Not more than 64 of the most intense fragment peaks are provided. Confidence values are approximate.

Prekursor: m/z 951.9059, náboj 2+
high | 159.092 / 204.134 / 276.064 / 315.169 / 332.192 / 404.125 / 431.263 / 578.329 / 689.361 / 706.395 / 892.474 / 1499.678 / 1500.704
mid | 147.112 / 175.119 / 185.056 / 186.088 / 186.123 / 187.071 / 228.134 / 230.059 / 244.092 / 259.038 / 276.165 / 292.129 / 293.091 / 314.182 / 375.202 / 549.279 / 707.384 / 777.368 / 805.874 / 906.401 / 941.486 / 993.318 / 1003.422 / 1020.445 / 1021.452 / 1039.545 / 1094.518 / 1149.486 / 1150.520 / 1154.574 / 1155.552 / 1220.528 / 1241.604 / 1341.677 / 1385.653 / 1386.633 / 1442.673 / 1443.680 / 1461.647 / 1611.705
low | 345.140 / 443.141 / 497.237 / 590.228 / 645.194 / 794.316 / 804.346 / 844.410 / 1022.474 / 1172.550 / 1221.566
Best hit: C(cam)DQGGGSSDFWQFVQGK
How sure: almost certain
Molecular formula: C82H115N23O28S
Monoisotopic mass: 1901.8003 Da
Precursor mass error: -1.6 ppm
Share of listed intensity explained: 64%
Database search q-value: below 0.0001
Fragment ions:
| m/z | ion |
|---|---|
| 147.112 | y1 |
| 204.134 | y2 |
| 332.192 | y3 |
| 431.263 | y4 |
| 578.329 | y5 |
| 706.395 | y6 |
| 892.474 | y7 |
| 1039.545 | y8 |
| 1154.574 | y9 |
| 1241.604 | y10 |
| 1385.653 | y12 |
| 1442.673 | y13 |
| 1499.678 | y14 |
| 276.064 | b2 |
| 404.125 | b3 |
| 186.123 | y2-H2O |
| 314.182 | y3-H2O |
| 315.169 | y3-NH3 |
| 689.361 | y6-NH3 |
| 805.874 | y15-NH3++ |
| 443.141 | b4-H2O |
| 645.194 | b7-NH3 |
| 993.318 | b10-H2O |
| 186.088 | int. QG |
| 228.134 | int. VQ |
| 244.092 | int. DQ |
| 375.202 | int. QFV |
| 159.092 | imm. W |
| 1443.680 | y13 isotope |

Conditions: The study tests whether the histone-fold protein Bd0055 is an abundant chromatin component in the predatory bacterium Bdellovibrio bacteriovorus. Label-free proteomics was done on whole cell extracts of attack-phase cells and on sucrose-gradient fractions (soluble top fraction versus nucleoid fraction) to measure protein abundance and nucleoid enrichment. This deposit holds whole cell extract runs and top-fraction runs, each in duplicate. Sample details: organism: Bdellovibrio bacteriovorus; material: cells; extract: whole cell extract; method: Q Exactive, HCD, 120 min gradient. Proteins were proteolysed with trypsin. MS/MS fragmentation: HCD.